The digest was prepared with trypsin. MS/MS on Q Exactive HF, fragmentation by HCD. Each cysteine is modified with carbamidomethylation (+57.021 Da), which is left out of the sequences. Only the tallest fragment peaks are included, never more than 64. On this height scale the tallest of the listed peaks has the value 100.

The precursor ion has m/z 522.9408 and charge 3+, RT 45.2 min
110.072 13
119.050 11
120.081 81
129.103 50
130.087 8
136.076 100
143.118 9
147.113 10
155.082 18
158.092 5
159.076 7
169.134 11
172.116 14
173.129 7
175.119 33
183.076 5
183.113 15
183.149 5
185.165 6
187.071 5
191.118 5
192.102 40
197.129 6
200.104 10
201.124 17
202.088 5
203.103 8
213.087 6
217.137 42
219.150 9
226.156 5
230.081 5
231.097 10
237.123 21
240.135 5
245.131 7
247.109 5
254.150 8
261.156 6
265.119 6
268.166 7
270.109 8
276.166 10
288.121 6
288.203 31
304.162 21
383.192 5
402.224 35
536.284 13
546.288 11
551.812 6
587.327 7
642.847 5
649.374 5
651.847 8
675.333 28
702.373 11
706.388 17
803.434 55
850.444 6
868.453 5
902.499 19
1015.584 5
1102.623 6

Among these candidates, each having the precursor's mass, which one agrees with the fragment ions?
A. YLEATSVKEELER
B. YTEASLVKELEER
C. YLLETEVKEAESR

B, namely YTEASLVKELEER.

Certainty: 99%
Marked peaks:
y1 +R: 175.119
y2 +E: 304.162
y4 +LE: 546.288
y5 +E: 675.333
y6 +K: 803.434
y6 2+: 402.224
y7 +V: 902.499
y8 +L: 1015.584
y9 +S: 1102.623
y9 2+: 551.812
y10 2+ +A: 587.327
y11 2+ +E: 651.847
y12 2+ +T: 702.373
b2 +YT: 265.119
y1-NH3: 158.092
y11-H2O 2+: 642.847
b2-H2O: 247.109
a2: 237.123
internal EAS-H2O: 270.109
internal EAS: 288.121
Imm-Y: 136.076